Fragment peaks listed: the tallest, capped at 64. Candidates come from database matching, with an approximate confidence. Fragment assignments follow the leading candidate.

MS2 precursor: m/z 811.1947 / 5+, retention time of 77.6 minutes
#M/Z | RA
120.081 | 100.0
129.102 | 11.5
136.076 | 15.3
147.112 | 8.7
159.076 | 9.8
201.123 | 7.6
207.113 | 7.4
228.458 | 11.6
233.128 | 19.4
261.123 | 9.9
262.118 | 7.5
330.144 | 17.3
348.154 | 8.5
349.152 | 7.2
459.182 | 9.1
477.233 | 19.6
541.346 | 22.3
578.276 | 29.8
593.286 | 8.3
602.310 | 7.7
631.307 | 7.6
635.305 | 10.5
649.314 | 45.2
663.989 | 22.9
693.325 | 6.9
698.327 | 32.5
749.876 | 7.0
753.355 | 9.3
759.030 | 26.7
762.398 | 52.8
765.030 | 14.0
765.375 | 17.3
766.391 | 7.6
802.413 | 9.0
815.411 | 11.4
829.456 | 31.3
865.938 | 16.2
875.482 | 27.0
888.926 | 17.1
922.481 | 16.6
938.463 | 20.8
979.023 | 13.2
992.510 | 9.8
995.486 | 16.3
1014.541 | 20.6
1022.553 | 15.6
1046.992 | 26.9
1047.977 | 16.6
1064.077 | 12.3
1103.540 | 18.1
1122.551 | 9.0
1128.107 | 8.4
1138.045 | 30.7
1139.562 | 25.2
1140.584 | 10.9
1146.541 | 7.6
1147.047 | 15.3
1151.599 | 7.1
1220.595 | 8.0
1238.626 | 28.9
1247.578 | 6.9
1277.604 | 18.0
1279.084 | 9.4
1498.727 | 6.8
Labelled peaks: y1 +K = 147.112; y5 = 477.233; y6 +T = 578.276; y7 +A = 649.314; y8 +L = 762.398; y9 +I = 875.482; y10 +F = 1022.553; y11 +E = 1151.599; y12 +S = 1238.626; y14 +PY = 1498.727; y14²⁺ = 749.876; b17²⁺ = 888.926; b18²⁺ +V = 938.463; b19²⁺ +N = 995.486; b19³⁺ = 663.989; b20²⁺ +C = 1046.992; b20³⁺ = 698.327; b21²⁺ +L = 1103.540; b22²⁺ +S = 1147.047; b22³⁺ = 765.030; b23²⁺ +F = 1220.595; b24²⁺ +N = 1277.604; y1-H2O = 129.102; y7-H2O = 631.307; b16-H2O²⁺ = 815.411; b22-H2O²⁺ = 1138.045; internal TG = 159.076; internal LS = 201.123; internal PY-CO = 233.128; internal PY = 261.123; internal FN = 262.118; internal PYS-H2O = 330.144; internal PYS = 348.154; internal SFN = 349.152; immonium F = 120.081; immonium Y = 136.076
Plausible peptides:
  SNTTSKPSHLVDAHTAEVNCLSFNPYSEFILATGSADK: high, 90%
Monoisotopic mass: 4050.9269 Da; Share of listed intensity explained: 66%; Backbone bonds with an ion: 17 of 37; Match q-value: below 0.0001; Species: Homo sapiens; Measured neutral mass: 4050.937 Da; Order taken from the database: S1-E17, P25-Y26, G34-D37

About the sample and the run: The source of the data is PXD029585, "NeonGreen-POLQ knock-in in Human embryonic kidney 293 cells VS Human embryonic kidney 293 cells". The sample material stems from Homo sapiens. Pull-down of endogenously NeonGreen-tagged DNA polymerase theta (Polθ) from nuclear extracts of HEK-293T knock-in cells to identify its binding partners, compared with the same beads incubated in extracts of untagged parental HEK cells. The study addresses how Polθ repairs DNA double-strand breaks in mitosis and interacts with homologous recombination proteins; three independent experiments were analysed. Sample conditions: strain: HEK-293T; material: nuclear extract; extract: mNeonGreen-Trap immunoprecipitation. Enzymatic digestion was performed using trypsin. For these measurements the instrument was Orbitrap Exploris 480 and fragmentation was done by HCD.